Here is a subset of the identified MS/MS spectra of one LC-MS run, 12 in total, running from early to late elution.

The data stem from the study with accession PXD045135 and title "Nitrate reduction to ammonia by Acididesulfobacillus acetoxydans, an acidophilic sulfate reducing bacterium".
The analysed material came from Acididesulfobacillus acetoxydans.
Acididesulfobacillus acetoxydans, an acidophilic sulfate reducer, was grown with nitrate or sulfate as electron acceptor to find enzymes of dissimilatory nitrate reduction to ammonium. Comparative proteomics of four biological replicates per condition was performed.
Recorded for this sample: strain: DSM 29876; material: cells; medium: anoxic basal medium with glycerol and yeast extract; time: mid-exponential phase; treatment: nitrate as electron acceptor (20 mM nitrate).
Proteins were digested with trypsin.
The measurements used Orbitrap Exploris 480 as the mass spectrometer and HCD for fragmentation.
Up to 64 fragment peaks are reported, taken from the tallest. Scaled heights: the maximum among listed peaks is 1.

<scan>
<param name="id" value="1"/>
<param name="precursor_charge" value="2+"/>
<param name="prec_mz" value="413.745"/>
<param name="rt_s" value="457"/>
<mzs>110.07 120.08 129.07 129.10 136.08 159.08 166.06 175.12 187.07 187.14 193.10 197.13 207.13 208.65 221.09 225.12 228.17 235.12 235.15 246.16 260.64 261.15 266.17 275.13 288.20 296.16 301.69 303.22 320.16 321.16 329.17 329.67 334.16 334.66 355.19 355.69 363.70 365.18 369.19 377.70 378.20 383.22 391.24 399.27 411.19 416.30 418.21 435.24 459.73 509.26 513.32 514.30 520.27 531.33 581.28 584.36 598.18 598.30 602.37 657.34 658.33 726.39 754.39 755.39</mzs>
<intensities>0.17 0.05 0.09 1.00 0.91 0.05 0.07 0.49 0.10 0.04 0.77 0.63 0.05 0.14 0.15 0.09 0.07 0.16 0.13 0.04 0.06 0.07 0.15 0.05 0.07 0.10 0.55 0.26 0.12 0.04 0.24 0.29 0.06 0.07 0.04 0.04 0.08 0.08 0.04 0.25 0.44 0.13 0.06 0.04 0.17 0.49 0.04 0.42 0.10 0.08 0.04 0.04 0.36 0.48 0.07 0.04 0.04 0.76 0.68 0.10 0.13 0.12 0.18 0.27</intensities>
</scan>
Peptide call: (pyro)-QLEGLKR - 0.85
Intensity explained: 26% | Bond coverage: 4 of 6 | Source protein: Resolvase, N-terminal catalytic domain protein (DEACI_0325, A0A8S0X6E1) | Location: 18-24
Fragment matches: y1 = 175.12; a2 = 197.13; b2 = 225.12; y5 2+ = 301.69; y2 = 303.22; y3-NH3 = 399.27; b4 = 411.19; y3 = 416.30; y5 = 602.37
Likely interfering peptide: GYVYPHHHAR (3+), giving b2 = 221.09; y2 = 246.16; b3 = 320.16; y3 = 383.22; y4 = 520.27; y5 = 657.34; y6 = 754.39

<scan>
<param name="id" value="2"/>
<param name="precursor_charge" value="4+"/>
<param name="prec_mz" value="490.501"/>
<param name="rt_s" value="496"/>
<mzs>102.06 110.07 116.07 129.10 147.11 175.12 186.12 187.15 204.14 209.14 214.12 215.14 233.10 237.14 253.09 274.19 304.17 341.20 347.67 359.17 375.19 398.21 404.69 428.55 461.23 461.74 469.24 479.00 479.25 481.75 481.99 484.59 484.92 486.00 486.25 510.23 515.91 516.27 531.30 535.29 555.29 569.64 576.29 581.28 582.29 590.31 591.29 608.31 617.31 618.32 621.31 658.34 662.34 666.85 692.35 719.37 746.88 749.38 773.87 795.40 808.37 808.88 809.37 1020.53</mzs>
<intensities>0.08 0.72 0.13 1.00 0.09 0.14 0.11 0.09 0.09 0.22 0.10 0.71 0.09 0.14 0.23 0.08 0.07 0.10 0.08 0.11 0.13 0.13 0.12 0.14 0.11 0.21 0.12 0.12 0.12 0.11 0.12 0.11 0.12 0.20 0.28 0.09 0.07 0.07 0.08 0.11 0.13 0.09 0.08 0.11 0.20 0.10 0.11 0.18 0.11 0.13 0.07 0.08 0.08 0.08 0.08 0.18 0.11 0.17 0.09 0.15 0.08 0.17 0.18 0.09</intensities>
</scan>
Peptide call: DHDRVANVEKHEDAKPV - 0.99
Intensity explained: 40% | Bond coverage: 11 of 16 | Source protein: Uncharacterized protein (DEACI_0712, A0A8S0VVS4) | Location: 199-215
Fragment matches: imm(E) = 102.06; imm(H) = 110.07; y2 = 215.14; b2 = 253.09; b6 2+ = 347.67; y7 2+ = 398.21; b7 2+ = 404.69; y16 4+ = 461.74; y13 3+ = 479.25; parent-H2O 4+ = 486.00; parent-NH3 4+ = 486.25; b9-NH3 2+ = 510.23; b13 3+ = 515.91; y14 3+ = 531.30; y15 3+ = 569.64; b15 3+ = 582.29; y6 = 658.34; y7 = 795.40; b7 = 808.37; b14 2+ = 808.88

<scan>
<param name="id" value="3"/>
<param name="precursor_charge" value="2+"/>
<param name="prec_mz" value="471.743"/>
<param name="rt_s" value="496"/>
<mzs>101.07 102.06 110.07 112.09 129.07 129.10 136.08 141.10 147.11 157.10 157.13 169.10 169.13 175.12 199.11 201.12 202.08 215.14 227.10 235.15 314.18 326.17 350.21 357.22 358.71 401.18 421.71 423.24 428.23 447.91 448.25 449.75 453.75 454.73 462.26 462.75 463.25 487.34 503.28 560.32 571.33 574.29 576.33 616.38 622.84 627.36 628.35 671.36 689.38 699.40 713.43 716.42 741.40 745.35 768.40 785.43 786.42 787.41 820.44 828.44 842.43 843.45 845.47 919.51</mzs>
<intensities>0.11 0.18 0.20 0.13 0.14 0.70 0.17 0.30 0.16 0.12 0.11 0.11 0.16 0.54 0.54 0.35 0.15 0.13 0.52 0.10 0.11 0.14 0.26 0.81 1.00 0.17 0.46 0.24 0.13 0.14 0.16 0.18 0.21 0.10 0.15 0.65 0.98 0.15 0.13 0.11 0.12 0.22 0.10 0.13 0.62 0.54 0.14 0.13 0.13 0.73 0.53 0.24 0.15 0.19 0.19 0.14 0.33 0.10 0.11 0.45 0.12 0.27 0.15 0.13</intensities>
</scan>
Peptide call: NSNPLQNR - 0.90
Intensity explained: 13% | Bond coverage: 4 of 7 | Source protein: Metal-sensitive transcriptional repressor (DEACI_1020, A0A8S0XVL3) | Location: 3-10
Fragment matches: imm(Q) = 101.07; imm(R-NH3) = 112.09; y1 = 175.12; b2 = 202.08; y5 2+ = 314.18; y5 = 627.36; y6 = 741.40; y7 = 828.44

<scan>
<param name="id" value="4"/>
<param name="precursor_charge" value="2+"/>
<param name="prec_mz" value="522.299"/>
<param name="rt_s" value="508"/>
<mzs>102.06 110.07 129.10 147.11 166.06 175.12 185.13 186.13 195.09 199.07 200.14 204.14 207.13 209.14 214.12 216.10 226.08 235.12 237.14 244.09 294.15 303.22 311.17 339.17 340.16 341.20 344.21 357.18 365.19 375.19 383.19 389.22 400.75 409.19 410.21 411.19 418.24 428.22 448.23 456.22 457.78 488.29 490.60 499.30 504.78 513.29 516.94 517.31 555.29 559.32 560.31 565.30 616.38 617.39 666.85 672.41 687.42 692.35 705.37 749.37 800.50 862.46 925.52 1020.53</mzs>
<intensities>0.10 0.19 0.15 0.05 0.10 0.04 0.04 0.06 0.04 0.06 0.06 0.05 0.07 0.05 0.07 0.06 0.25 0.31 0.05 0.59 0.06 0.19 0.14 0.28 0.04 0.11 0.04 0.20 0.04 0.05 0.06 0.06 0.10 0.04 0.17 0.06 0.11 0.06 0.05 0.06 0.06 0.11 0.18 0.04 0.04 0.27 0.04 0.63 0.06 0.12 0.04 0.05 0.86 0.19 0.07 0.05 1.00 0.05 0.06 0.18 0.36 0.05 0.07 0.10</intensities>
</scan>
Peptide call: ENLAVVDRK - 0.99
Intensity explained: 62% | Bond coverage: 8 of 8 | Source protein: 2-oxoglutarate synthase subunit KorA (DEACI_2105, A0A8S0W394) | Location: 184-192
Fragment matches: a1 = 102.06; y1-H2O = 129.10; y1 = 147.11; int. LA = 185.13; a2 = 216.10; b2-H2O = 226.08; b2 = 244.09; y2 = 303.22; b3-H2O = 339.17; y6 2+ = 344.21; b3 = 357.18; y7 2+ = 400.75; b4-H2O = 410.21; y3 = 418.24; b4 = 428.22; y8 2+ = 457.78; y4-H2O = 499.30; parent-H2O 2+ = 513.29; y4 = 517.31; y5 = 616.38; y6 = 687.42; y7 = 800.50

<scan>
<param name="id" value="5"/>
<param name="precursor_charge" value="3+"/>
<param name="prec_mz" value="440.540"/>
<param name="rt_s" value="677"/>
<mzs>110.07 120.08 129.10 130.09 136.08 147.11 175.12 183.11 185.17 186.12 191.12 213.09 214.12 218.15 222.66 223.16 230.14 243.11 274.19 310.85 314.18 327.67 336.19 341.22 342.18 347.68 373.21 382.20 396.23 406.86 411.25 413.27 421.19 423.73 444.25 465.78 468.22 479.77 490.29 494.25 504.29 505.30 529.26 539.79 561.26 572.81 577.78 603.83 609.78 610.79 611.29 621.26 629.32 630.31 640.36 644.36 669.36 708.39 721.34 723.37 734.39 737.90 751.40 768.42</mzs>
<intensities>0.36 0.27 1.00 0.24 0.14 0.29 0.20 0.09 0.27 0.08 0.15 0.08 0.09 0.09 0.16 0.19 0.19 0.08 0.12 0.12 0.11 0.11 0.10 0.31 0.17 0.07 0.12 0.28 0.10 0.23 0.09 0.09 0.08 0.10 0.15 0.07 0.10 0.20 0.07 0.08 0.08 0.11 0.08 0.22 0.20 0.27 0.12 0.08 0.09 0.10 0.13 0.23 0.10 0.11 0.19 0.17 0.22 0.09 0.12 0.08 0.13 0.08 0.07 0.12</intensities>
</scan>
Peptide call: TPDAHFM(ox)TEVR - 0.90
Intensity explained: 18% | Bond coverage: 5 of 10 | Source protein: nitrate reductase (quinone) (DEACI_1355, A0A8S0WF62) | Location: 265-275
Fragment matches: imm(H) = 110.07; imm(F) = 120.08; y1 = 175.12; y2 = 274.19; y10 3+ = 406.86; y7 2+ = 468.22; y9 2+ = 561.26; y10-CH4SO 2+ = 577.78; y10 2+ = 609.78; y6-CH4SO = 734.39

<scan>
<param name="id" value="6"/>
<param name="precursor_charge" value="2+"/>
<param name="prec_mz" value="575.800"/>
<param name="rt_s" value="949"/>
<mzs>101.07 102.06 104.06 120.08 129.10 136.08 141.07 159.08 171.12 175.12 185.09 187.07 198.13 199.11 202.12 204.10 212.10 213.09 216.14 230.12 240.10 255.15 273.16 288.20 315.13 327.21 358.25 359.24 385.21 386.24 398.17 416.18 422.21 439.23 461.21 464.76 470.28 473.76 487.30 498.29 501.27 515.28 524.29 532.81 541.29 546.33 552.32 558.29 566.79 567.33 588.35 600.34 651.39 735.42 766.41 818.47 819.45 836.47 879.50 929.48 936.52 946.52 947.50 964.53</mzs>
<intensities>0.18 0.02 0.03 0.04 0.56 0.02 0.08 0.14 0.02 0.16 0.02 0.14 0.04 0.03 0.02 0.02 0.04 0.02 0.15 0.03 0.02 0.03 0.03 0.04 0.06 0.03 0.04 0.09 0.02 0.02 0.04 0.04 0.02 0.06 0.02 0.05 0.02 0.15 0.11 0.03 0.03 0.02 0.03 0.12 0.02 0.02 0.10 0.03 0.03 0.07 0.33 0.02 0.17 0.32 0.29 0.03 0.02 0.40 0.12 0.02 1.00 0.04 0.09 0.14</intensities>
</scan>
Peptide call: GEQTFTQAIR - 0.99
Intensity explained: 42% | Bond coverage: 8 of 9 | Source protein: Nitrate reductase (DEACI_2562, A0A8S0WZB7) | Location: 656-665
Fragment matches: imm(Q) = 101.07; imm(E) = 102.06; imm(F) = 120.08; a2 = 159.08; y1 = 175.12; b2 = 187.07; y2 = 288.20; b3 = 315.13; y3 = 359.24; b4-H2O = 398.17; b4 = 416.18; y8-H2O 2+ = 473.76; y4 = 487.30; parent-H2O 2+ = 566.79; y5 = 588.35; y6 = 735.42; y7 = 836.47; y8-H2O = 946.52; y8-NH3 = 947.50; y8 = 964.53
Likely interfering peptide: SKGLDVIYTR (2+), giving b2 = 216.14; b3 = 273.16; b4 = 386.24; y3 = 439.23; b5 = 501.27; y4 = 552.32; b6 = 600.34; y5 = 651.39; y6 = 766.41; y7 = 879.50; y8 = 936.52

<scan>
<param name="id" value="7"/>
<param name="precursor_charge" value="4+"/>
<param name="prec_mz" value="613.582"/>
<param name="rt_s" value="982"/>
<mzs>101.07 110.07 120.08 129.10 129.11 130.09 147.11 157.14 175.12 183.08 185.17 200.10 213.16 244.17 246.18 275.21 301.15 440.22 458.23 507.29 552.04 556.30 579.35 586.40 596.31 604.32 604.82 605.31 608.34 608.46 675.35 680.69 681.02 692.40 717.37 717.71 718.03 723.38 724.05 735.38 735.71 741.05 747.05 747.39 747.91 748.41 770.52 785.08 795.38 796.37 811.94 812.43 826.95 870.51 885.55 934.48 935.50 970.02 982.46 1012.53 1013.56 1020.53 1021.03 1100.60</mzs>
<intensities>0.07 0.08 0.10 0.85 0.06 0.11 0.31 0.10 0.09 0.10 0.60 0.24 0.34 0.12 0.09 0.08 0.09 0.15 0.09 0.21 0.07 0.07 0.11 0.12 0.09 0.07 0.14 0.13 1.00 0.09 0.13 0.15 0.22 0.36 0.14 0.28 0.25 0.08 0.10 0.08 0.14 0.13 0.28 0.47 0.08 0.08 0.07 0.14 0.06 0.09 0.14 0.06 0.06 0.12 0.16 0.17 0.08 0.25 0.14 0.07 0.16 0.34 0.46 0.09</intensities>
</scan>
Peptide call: VLAQTASEAKQAEFTKDMNLKK - 0.90
Intensity explained: 44% | Bond coverage: 8 of 21 | Source protein: Flotillin, C-terminal domain protein (DEACI_0823, A0A8S0WWC2) | Location: 234-255
Fragment matches: imm(Q) = 101.07; imm(F) = 120.08; y1-H2O = 129.10; y1-NH3 = 130.09; y1 = 147.11; a2 = 185.17; b2 = 213.16; y2 = 275.21; int. AQT = 301.15; y18 3+ = 680.69; y18 3+ iso1 = 681.02; y19 3+ = 723.38; y20 3+ = 747.05; y20 3+ iso1 = 747.39; y6 = 748.41; y16 2+ = 934.48; y17 2+ = 970.02; y18 2+ = 1020.53; y18 2+ iso1 = 1021.03

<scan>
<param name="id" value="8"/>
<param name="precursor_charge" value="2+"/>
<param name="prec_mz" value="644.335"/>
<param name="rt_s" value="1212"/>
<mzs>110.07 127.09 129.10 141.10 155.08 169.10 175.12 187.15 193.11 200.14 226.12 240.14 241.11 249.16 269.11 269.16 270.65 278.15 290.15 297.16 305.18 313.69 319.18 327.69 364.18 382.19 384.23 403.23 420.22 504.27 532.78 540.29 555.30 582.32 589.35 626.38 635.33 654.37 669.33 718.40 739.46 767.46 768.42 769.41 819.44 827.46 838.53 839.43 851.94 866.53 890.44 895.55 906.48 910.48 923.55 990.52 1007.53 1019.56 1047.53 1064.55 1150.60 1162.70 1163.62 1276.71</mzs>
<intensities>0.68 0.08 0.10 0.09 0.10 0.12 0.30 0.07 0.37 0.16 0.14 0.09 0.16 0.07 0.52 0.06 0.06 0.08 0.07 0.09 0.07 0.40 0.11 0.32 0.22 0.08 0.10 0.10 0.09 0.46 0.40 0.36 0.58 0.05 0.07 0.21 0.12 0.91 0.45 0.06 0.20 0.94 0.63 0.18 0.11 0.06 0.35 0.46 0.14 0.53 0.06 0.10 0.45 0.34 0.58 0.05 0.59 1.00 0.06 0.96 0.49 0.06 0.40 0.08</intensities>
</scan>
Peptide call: HMLSTEAVMLR - 0.99
Intensity explained: 25% | Bond coverage: 7 of 10 | Source protein: HD/PDEase domain protein (DEACI_0302, A0A8S0XAC0) | Location: 23-33
Fragment matches: imm(H) = 110.07; y1 = 175.12; a2 = 241.11; b2 = 269.11; b3-H2O = 364.18; b3 = 382.19; y5 = 589.35; parent-H2O 2+ = 635.33; y6 = 718.40; y7 = 819.44; y8 = 906.48; y9 = 1019.56; y10 = 1150.60
Likely interfering peptide: IRGNNVLVGPAAVEHLDR (3+), giving y2 = 290.15; y3 = 403.23; y4 = 540.29; b5 = 555.30; b6 = 654.37; y5 = 669.33; b7 = 767.46; b8 = 866.53; y8 = 910.48; b9 = 923.55; y9 = 1007.53; y10 = 1064.55; y11 = 1163.62; y12 = 1276.71

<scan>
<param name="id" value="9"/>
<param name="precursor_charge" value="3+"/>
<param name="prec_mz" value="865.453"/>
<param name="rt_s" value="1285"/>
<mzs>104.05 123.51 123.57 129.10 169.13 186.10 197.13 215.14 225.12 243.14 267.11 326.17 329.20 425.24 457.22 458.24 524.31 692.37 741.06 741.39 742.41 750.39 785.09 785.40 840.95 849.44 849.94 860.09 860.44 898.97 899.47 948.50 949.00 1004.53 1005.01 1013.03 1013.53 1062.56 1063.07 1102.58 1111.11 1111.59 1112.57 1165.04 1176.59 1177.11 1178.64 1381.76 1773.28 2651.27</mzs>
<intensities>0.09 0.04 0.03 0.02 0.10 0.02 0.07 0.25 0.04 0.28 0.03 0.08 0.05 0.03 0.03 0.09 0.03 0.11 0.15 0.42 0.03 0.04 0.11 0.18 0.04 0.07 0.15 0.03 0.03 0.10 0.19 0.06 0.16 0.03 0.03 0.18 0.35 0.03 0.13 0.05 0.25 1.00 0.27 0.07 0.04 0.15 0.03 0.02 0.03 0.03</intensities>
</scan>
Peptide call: EIMPVEVVQADGTRAPVKTDEGPR - 0.90
Intensity explained: 44% | Bond coverage: 11 of 23 | Source protein: Acetyl-CoA acetyltransferase (DEACI_1943, A0A8S0W7Y6) | Location: 183-206
Fragment matches: imm(M) = 104.05; a2 = 215.14; b2-H2O = 225.12; b2 = 243.14; int. PVE = 326.17; y3 = 329.20; int. PVEV = 425.24; int. MPVE = 457.22; y4 = 458.24; int. PVEVV = 524.31; y13 2+ = 692.37; y21 3+ = 741.06; y15 2+ = 785.40; y16 2+ = 849.44; y16 2+ iso1 = 849.94; y17 2+ = 898.97; y17 2+ iso1 = 899.47; y18 2+ = 948.50; y19 2+ = 1013.03; y19 2+ iso1 = 1013.53; y20 2+ = 1062.56; y21-NH3 2+ = 1102.58

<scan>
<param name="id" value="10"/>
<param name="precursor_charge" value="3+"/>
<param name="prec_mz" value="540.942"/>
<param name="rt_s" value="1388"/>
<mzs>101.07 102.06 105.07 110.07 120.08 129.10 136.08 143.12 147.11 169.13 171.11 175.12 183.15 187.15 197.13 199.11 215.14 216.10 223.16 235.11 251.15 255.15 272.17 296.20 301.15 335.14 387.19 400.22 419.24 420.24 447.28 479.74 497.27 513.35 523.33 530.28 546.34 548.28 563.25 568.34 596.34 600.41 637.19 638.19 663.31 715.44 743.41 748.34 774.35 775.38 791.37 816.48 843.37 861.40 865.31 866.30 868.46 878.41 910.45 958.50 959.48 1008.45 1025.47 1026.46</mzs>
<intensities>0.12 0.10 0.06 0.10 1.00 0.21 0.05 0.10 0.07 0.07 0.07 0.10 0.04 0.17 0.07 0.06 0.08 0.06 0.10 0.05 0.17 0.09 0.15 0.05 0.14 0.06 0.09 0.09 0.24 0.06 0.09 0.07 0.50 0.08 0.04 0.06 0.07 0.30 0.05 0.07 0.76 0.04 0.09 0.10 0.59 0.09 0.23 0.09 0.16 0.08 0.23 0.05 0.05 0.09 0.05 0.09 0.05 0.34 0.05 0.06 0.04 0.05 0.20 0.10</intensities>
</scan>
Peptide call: KGDPVVFSQDEFPR - 0.99
Intensity explained: 67% | Bond coverage: 10 of 13 | Source protein: Acetyl-CoA acetyltransferase (DEACI_1120, A0A8S0XVR6) | Location: 208-221
Fragment matches: imm(Q) = 101.07; imm(E) = 102.06; imm(F) = 120.08; int. PV-CO = 169.13; y1 = 175.12; int. PV = 197.13; int. SQ = 216.10; int. FS = 235.11; y2-NH3 = 255.15; y2 = 272.17; int. PVV = 296.20; b3 = 301.15; y6-H2O 2+ = 387.19; y3 = 419.24; b5 = 497.27; y4-H2O = 530.28; y4 = 548.28; a6 = 568.34; b6 = 596.34; y5 = 663.31; b7 = 743.41; y6-NH3 = 774.35; y6 = 791.37; y7 = 878.41; b9 = 958.50; y8-NH3 = 1008.45; y8 = 1025.47
Likely interfering peptide: HIPVVEQTDAGLLVK (3+), giving y1 = 147.11; b2 = 251.15; b5 = 546.34; y6 = 600.41; y7 = 715.44; y8 = 816.48

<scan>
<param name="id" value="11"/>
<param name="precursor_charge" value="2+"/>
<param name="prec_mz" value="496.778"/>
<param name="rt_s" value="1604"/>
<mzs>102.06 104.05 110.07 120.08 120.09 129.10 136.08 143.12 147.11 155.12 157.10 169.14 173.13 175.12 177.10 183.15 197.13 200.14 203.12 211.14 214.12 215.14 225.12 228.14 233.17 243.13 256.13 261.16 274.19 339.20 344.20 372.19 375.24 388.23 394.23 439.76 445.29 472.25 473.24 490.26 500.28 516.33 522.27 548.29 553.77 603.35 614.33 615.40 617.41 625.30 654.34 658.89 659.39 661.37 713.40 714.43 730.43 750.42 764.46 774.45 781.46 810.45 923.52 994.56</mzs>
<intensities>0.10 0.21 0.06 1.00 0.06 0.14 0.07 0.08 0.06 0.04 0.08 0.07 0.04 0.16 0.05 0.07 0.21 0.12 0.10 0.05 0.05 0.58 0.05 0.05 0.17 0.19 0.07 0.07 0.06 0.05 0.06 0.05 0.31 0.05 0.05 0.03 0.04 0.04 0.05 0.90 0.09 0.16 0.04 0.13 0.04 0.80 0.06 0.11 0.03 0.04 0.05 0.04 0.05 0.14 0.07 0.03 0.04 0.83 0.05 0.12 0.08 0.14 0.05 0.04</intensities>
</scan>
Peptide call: ELFLDTVR - 0.99
Intensity explained: 60% | Bond coverage: 6 of 7 | Source protein: asparagine synthase (glutamine-hydrolyzing) (DEACI_2460, A0A8S0WZ31) | Location: 244-251
Fragment matches: a1 = 102.06; imm(F) = 120.08; y1 = 175.12; a2 = 215.14; b2-H2O = 225.12; int. LF-CO = 233.17; b2 = 243.13; int. LF = 261.16; y2 = 274.19; b3-H2O = 372.19; y3 = 375.24; y4-H2O = 472.25; y4-NH3 = 473.24; y4 = 490.26; y5 = 603.35; y6 = 750.42
Likely interfering peptide: RYIDLIVNPEVR (3+), giving y4 = 500.28; b4 = 548.29; y5 = 614.33; b5 = 661.37; y6 = 713.40; b6 = 774.45

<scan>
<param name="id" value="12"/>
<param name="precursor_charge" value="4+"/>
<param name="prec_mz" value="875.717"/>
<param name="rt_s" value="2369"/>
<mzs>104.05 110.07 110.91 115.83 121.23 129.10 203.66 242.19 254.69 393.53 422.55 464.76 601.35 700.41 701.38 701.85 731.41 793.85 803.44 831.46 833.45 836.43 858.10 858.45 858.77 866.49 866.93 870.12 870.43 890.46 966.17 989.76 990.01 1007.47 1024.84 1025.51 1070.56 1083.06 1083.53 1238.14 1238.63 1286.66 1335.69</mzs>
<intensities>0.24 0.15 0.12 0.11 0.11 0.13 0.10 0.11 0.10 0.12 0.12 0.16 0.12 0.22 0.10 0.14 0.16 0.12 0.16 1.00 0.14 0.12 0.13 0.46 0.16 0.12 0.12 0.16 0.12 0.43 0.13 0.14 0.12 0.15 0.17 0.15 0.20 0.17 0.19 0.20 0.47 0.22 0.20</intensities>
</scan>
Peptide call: RPFSIVMPPPNVTGSLHMGHALNDTVQDVLTR - 0.90
Intensity explained: 42% | Bond coverage: 8 of 31 | Source protein: Valine--tRNA ligase (valS, A0A8S0XA20) | Location: 45-76
Fragment matches: imm(M) = 104.05; imm(H) = 110.07; b8 2+ = 464.76; b5 = 601.35; b6 = 700.41; y6 = 731.41; b7 = 831.46; y24 3+ = 858.10; y25 3+ = 890.46; y20 2+ = 1083.06; y23 2+ = 1238.14; y24 2+ = 1286.66; b25 2+ = 1335.69